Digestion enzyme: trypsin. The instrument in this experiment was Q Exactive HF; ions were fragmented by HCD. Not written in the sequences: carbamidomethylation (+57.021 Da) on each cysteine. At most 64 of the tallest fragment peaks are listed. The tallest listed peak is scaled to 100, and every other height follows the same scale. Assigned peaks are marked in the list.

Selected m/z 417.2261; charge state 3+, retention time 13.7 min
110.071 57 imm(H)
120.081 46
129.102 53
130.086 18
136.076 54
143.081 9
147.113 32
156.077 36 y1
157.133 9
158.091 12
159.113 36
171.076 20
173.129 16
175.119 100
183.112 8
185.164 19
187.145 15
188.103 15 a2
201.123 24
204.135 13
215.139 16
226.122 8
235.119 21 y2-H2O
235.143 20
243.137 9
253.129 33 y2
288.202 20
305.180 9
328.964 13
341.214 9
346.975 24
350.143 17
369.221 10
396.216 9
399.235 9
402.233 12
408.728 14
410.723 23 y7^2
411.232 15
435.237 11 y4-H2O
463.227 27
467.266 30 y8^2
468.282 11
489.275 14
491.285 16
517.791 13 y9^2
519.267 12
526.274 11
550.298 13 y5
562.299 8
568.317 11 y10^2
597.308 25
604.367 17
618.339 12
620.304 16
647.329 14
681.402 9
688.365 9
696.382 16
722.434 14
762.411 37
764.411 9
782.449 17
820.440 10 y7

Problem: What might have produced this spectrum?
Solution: NTTLNRPLSPH
P(correct): 99%

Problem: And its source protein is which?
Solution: Succinate dehydrogenase cytochrome b560 subunit, mitochondrial (SDHC, P35720), residues 45 to 55.

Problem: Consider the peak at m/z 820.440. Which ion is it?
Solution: m/z 820.440 is labelled y7, which refers to the last 7 residues (NRPLSPH), charge 1+.